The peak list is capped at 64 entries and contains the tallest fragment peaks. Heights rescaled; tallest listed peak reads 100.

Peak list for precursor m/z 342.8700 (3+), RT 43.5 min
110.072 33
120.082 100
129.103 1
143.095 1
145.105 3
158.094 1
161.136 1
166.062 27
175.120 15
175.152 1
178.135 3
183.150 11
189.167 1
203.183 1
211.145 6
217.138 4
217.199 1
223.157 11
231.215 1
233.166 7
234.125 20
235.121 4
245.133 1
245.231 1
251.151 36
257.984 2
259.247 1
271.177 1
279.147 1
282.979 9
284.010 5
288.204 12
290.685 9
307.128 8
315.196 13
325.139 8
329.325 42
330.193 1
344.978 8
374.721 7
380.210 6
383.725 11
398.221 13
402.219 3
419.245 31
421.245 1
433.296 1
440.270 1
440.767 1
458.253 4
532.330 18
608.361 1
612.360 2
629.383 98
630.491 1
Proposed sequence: FIHPLMIR (very strong)
Formula: C49H79N13O9S
Calculated monoisotopic mass: 1025.5844 Da
Matched intensity: 72%
Measured neutral mass: 1025.588 Da
Residues whose order the peaks leave open: none
Assigned peaks:
110.072 immonium H
120.082 immonium F
158.094 y1-17
175.120 y1
183.150 int. PL-28
211.145 int. PL
217.138 int. LM-28
223.157 int. IH-28
233.166 a2
235.121 int. HP
245.133 int. LM
251.151 int. IH
271.177 y2-17
288.204 y2
315.196 y5^2
380.210 b3-18
383.725 y6^2
398.221 b3
402.219 y3-17
419.245 y3
440.270 y7^2
532.330 y4
608.361 b5
612.360 y5-17
629.383 y5

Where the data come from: Taxon: Homo sapiens. Dissociation method: HCD.